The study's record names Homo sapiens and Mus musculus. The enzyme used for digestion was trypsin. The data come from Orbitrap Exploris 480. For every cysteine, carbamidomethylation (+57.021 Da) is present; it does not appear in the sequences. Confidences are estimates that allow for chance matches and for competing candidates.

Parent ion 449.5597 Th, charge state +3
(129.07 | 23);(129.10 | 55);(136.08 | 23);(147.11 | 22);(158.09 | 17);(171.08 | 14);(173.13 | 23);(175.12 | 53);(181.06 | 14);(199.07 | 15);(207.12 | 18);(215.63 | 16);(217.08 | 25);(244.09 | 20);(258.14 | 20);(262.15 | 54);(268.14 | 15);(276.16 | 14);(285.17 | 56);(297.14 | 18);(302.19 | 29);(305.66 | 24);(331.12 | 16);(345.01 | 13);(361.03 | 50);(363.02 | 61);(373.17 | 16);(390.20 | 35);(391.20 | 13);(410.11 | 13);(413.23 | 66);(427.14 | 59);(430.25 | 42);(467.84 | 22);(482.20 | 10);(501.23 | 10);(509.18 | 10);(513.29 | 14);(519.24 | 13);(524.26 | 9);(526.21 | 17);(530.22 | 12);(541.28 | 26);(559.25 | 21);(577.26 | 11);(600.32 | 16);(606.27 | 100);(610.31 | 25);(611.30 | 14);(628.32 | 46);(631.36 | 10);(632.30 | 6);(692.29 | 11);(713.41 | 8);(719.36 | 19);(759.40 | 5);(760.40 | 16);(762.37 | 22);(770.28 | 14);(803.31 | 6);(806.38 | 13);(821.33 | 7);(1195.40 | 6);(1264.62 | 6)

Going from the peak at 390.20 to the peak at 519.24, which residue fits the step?
The step is 129.04; glutamate (E) has residue mass 129.04 and matches it.

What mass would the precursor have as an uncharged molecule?
1345.657 Da, calculated as (m/z − 1.00728) × 3.

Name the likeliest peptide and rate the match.
RQQQSISENEK
How sure: 99%

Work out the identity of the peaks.
y1-H2O (129.10), y1 (147.11), b3++ (207.12), y2-H2O (258.14), b2-NH3 (268.14), y2 (276.16), b2 (285.17), b5-H2O++ (305.66), internal-SEN (331.12), y3-NH3 (373.17), y3 (390.20), b3 (413.23), y4-H2O (501.23), a4 (513.29), y4 (519.24), b4-NH3 (524.26), b4 (541.28), a5 (600.32), y5 (606.27), b5-H2O (610.31), b5 (628.32), y6 (719.36), y7 (806.38)

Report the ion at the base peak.
The identity of the m/z 606.27 peak is y5: the last 5 residues (SENEK), charge 1+.

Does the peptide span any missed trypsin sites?
No cut occurred after R1, so the count is 1.

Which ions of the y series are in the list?
y1, y2, y3, y4, y5, y6 and y7.

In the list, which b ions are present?
b2, b3, b4 and b5.